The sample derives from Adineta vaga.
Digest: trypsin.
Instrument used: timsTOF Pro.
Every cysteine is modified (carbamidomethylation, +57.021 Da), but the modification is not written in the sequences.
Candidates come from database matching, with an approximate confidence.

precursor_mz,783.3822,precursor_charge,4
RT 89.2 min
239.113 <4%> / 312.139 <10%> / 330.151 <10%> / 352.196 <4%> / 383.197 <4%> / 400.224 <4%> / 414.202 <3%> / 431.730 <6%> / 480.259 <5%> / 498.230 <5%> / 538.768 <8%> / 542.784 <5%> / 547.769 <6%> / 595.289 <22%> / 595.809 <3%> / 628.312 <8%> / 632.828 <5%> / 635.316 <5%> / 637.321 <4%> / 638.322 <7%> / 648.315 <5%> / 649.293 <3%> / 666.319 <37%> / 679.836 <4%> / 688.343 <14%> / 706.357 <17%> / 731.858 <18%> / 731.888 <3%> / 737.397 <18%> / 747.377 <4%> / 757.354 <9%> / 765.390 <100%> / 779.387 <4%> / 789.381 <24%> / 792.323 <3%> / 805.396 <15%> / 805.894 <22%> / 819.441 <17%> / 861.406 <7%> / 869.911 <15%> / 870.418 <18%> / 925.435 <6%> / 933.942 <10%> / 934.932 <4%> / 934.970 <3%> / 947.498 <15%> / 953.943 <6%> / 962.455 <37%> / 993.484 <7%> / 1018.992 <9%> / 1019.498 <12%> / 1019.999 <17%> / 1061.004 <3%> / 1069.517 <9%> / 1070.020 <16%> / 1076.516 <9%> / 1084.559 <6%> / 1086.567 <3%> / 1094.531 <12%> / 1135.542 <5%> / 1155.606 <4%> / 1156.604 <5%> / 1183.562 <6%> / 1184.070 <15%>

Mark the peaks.
1155.606: y10+, 688.343: y12++ +GY, 731.858: y13++ +S, 805.396: y14++ +F, 869.911: y15++ +E, 933.942: y16++ +Q, 962.455: y17++ +G, 1018.992: y18++ +L, 1069.517: y19++ +T, 1183.562: y21++ +PM, 789.381: y21+++, 239.113: b2+ +TH, 352.196: b3+ +L, 480.259: b4+ +Q, 595.289: b5+ +D, 666.319: b6+ +A, 765.390: b7+ +V, 383.197: b7++, 431.730: b8++ +P, 993.484: b9+ +M, 1094.531: b10+ +T, 547.769: b10++, 632.828: b12++ +LG, 400.224: y3-NH3+, 679.836: y12-NH3++, 861.406: y15-NH3++, 925.435: y16-NH3++, 953.943: y17-NH3++, 1061.004: y19-NH3++, 648.315: b6-H2O+, 649.293: b6-NH3+, 747.377: b7-H2O+, 1076.516: b10-H2O+, 538.768: b10-H2O++, 595.809: b11-NH3++, 638.322: a6+, 737.397: a7+, 312.139: int(PMT-H2O), 330.151: int(PMT), 414.202: int(QDAV), 628.312: int(PMTLGQ), 805.894: y14++ M+1, 870.418: y15++ M+1, 1019.498: y18++ M+1, 1019.999: y18++ M+2, 1070.020: y19++ M+1, 1156.604: y10+ M+1, 1184.070: y21++ M+1

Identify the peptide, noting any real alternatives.
THLQDAVPMTLGQEFSGYTHQIAMGIER 99%

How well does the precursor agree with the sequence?
The theoretical value, m/z 783.3826, yields a relative error of -0.5 ppm.

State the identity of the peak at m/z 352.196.
Ion: b3+. m/z: 352.196. Corresponds to the first 3 residues (THL), charge 1+.

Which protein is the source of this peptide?
fumarate hydratase (OXD698_LOCUS36123, A0A819VUF0, Adineta steineri), residues 195 to 222; it is shared, with other genes numbering 5.